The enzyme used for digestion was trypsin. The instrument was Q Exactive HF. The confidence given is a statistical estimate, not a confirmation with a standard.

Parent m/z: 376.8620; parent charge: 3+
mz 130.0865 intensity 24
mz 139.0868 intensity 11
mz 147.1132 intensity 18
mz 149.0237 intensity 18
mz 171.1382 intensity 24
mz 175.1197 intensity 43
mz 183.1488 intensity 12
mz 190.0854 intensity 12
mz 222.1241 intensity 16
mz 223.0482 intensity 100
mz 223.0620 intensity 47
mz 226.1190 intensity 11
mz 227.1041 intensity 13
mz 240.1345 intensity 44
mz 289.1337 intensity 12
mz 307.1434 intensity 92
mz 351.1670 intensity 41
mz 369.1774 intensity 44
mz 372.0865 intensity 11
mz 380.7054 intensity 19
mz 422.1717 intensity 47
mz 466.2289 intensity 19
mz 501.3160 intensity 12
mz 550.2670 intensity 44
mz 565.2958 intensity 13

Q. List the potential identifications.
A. [Gln->pyro-Glu]-QKEPLKDC[Carbamidomethyl]K [very strong]

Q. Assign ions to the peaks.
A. y1-NH3 = 130.09, y1 = 147.11, b2-H2O = 222.12, int(EP) = 227.10, b2 = 240.13, y2-H2O = 289.13, y2 = 307.14, b3-H2O = 351.17, b3 = 369.18, y6++ = 380.71, y3 = 422.17, b4 = 466.23, y4 = 550.27

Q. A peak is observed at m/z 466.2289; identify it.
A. m/z 466.2289 is b4: the first 4 residues (QKEP), charge 1+.

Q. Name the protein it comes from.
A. MPBQ/MBSQ family SAM-binding methyltransferase profile domain-containing protein (KK1_029688, A0A151S1G3), residues 158 to 166.